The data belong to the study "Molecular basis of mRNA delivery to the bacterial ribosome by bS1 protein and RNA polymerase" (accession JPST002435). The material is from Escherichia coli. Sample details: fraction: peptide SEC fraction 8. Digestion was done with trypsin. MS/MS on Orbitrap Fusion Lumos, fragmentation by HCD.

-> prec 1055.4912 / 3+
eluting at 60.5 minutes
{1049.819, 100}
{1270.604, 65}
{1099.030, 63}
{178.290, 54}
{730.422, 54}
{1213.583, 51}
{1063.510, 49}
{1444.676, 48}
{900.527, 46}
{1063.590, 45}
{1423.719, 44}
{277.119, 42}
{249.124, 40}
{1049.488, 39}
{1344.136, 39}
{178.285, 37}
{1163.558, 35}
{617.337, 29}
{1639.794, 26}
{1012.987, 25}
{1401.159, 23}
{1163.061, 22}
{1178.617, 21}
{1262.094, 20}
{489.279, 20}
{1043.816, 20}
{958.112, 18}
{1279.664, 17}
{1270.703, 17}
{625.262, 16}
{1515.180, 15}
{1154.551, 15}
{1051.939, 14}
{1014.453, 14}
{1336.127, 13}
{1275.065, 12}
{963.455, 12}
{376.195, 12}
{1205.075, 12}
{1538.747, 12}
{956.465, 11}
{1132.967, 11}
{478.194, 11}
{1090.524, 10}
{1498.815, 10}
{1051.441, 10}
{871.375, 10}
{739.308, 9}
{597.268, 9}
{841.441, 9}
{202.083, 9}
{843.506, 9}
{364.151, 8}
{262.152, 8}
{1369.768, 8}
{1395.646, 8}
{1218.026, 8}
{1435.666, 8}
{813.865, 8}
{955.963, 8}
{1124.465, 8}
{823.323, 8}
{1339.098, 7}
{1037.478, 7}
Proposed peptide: FESNFNTQATNRN[Deamidated]TDGSTDYGILQINSR 0.75; else FESNFNTQATN[Deamidated]RNTDGSTDYGILQINSR 0.25
Organism: Gallus gallus
Measured neutral mass: 3163.452 Da
Peak assignments (top candidate):
202.08  internal SN
249.12  a2
262.15  y2
277.12  b2
364.15  b3
376.20  y3
478.19  b4
489.28  y4
597.27  a5
617.34  y5
625.26  b5
730.42  y6
739.31  b6
813.87  b14^2
823.32  b7-NH3
843.51  y7
871.38  b15^2
900.53  y8
955.96  y17^2
956.47  y17^2 isotope
963.46  y26^3
1012.99  y18^2
1049.49  prec-H2O^3
1049.82  prec-NH3^3
1051.44  b19^2
1051.94  b19^2 isotope
1063.51  y19^2
1063.59  y9
1090.52  y20-NH3^2
1099.03  y20^2
1124.47  b20-NH3^2
1132.97  b20^2
1154.55  y21-NH3^2
1163.06  y21^2
1163.56  y21^2 isotope
1178.62  y10
1205.08  y22-NH3^2
1213.58  y22^2
1218.03  b22^2
1262.09  y23-NH3^2
1270.60  y23^2
1279.66  y11
1344.14  y24^2
1401.16  y25^2
1423.72  y13
1435.67  y26-H2O^2
1444.68  y26^2
1538.75  y14
1639.79  y15